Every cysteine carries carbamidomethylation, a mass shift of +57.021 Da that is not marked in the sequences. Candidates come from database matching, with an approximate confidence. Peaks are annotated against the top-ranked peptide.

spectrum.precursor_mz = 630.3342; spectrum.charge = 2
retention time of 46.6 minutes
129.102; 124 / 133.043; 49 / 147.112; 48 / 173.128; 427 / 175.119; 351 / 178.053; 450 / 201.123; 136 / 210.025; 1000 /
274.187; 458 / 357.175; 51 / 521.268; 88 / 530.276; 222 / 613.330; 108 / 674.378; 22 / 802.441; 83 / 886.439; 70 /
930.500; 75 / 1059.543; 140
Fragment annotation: 175.119 y1 +R; 674.378 y5; 802.441 y6 +Q; 930.500 y7 +Q; 1059.543 y8 +E; 530.276 y8²⁺; 201.123 b2 +SI; 521.268 y8-H2O²⁺; 173.128 a2
Assignment: SIEQQEKLER
Probability correct: 0.99
Modified residues: none; Error: +1.7 ppm; Bonds covered: 5 of 9; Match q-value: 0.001; Protein match: diguanylate cyclase (PP_0129, Q88RK0); Protein positions: 15-24; Observed mass: 1258.654 Da; Residues whose order the peaks leave open: S1-I2, E6-E9

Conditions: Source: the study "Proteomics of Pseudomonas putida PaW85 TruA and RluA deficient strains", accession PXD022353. The sample derives from Pseudomonas putida KT2440. The sample: strain: PaW85 (KT2440 isogenic); material: whole cells; genotype: truA deletion; medium: M9 glucose + casamino acids; time: mid-log phase. Digest: trypsin. MS used: LTQ Orbitrap XL.